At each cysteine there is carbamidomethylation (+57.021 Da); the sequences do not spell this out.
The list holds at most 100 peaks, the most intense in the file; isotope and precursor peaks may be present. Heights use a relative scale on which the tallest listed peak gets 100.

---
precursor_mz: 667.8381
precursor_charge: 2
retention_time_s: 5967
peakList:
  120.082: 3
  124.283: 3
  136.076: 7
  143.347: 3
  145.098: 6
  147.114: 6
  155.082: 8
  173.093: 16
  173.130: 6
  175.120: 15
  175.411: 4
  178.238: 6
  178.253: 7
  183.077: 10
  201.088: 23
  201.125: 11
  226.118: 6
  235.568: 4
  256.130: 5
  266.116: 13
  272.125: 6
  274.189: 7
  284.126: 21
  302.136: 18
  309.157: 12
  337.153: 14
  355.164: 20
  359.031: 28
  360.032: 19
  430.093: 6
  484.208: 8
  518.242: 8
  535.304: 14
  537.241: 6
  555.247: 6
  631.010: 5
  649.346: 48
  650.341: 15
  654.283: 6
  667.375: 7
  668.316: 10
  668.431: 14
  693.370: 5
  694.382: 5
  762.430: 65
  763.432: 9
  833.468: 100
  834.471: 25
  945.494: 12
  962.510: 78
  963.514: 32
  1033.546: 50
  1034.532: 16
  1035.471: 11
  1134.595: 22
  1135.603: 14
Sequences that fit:
1. EATAEAINNFVR: 0.99
Theoretical neutral mass: 1333.6626 Da
Error: -0.7 ppm
Matched intensity: 67%
Backbone bonds with an ion: 9 of 11
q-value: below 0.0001
Organism: Caenorhabditis elegans
Observed mass: 1333.662 Da
Residues whose order the peaks leave open: E1-A2, N9-F10
Peak annotations: 120.08 -> immonium F, 173.09 -> a(2), 175.12 -> y(1), 183.08 -> b(2)-H2O, 201.09 -> b(2), 272.13 -> int AEA, 274.19 -> y(2), 284.13 -> b(3)-H2O, 302.14 -> b(3), 355.16 -> b(4)-H2O, 484.21 -> b(5)-H2O, 535.30 -> y(4), 555.25 -> b(6)-H2O, 649.35 -> y(5), 762.43 -> y(6), 763.43 -> y(6) isotope, 833.47 -> y(7), 834.47 -> y(7) isotope, 962.51 -> y(8), 963.51 -> y(8) isotope, 1033.55 -> y(9), 1134.60 -> y(10), 1135.60 -> y(10) isotope

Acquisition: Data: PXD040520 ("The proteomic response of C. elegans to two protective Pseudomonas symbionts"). Species: Caenorhabditis elegans. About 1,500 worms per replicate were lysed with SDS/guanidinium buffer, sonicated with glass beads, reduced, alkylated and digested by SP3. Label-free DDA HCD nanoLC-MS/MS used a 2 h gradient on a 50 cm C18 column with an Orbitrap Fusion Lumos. Experimental condition: material: whole body; genotype: wild type; treatment: Pseudomonas lurida MYb11; time: 12 h post L4 (young adult); medium: peptone-free medium plates. The proteins had been digested by trypsin. Tandem mass spectra were obtained on Orbitrap Fusion Lumos by means of HCD fragmentation.